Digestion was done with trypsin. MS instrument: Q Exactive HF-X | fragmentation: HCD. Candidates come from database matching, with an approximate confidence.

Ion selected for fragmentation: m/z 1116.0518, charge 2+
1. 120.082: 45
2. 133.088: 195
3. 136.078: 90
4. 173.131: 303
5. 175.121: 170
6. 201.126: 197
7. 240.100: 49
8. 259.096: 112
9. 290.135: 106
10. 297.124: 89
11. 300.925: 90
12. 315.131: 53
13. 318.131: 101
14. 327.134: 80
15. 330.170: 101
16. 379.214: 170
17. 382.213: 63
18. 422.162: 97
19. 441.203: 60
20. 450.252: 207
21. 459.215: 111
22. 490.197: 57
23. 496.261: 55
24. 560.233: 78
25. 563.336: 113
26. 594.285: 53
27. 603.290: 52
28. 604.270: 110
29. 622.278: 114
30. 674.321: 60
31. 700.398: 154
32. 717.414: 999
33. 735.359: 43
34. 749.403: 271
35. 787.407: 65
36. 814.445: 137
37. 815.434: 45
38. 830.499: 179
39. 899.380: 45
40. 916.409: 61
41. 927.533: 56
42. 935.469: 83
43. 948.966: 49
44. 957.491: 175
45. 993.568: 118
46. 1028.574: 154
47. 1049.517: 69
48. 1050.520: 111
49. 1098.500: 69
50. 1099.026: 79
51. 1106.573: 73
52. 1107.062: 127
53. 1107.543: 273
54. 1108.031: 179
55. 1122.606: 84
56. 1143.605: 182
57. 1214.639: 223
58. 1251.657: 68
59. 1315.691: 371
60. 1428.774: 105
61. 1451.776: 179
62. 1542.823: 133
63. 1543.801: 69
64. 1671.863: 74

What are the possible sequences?
1. MWGNAENLTADTLNHLAGFR, probability 99%

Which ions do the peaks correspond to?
{"1315.691": "y12", "1107.543": "p-NH3++", "1214.639": "y11", "450.252": "y4", "1143.605": "y10", "957.491": "y18++", "379.214": "y3", "175.121": "y1", "700.398": "y6", "1028.574": "y9", "814.445": "y7", "1542.823": "y14", "563.336": "y5", "1050.520": "y19++", "290.135": "a2", "1428.774": "y13", "318.131": "b2", "330.170": "int DTL", "297.124": "int NAE-H2O", "560.233": "b5", "1671.863": "y15", "916.409": "b8", "927.533": "y8", "315.131": "int NAE", "948.966": "y18-NH3++", "899.380": "b8-NH3", "120.082": "immonium F"}

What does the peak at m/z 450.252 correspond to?
m/z 450.252 is y4: the last 4 residues (AGFR), charge 1+.

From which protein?
M3 family oligoendopeptidase (KII88_02230, A0AB35FXK4, Leuconostoc gelidum), residues 217 to 236 (other genes whose proteins hold it: 1).

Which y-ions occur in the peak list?
y1, y3, y4, y5, y6, y7, y8, y9, y10, y11, y12, y13, y14, y15, y18 and y19.